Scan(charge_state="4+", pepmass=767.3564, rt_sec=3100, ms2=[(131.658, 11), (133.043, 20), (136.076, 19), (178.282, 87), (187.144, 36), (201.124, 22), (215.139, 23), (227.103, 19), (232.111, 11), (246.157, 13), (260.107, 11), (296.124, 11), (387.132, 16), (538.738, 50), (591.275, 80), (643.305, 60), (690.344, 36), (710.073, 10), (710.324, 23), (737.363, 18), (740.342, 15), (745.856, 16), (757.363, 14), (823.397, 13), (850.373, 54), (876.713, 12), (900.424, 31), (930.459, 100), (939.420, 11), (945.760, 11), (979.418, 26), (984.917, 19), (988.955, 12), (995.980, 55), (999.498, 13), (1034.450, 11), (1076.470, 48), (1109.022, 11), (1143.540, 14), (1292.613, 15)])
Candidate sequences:
#1 TLVEC[Carbamidomethyl]HPAGINTHTTLNMPEC[Carbamidomethyl]VSEEAR (90%)
Modifications: carbamidomethylation on C5 and carbamidomethylation on C21 | Calculated monoisotopic mass: 3065.4005 Da | Precursor error: -1.3 ppm | Matched intensity: 59% | Backbone bonds with an ion: 9 of 26 | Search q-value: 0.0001 | Measured neutral mass: 3065.396 Da
Fragment ions:
ion	m/z
b17 2+	930.459
y5	591.275
b18 2+	995.980
y7	850.373
y9 2+	538.738
y9	1076.470
a2	187.144
y6	690.344
y8	979.418
b2	215.139
Imm-C(cam)	133.043
internal PE	227.103
internal PEC[Carbamidomethyl]	387.132
b6	740.342
b14-H2O 2+	757.363
y2	246.157
internal C[Carbamidomethyl]V	260.107
b20 2+	1109.022
internal C[Carbamidomethyl]V-CO	232.111

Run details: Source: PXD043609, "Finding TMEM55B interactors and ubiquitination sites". The sample comes from Homo sapiens. Conditions of this sample: strain: U2OS; material: cells; genotype: overexpression of TMEM55B-GFP; extract: GFP immunoprecipitation, gel bands. The digest was prepared with trypsin. The instrument was Orbitrap Fusion Lumos, and the fragmentation method was HCD.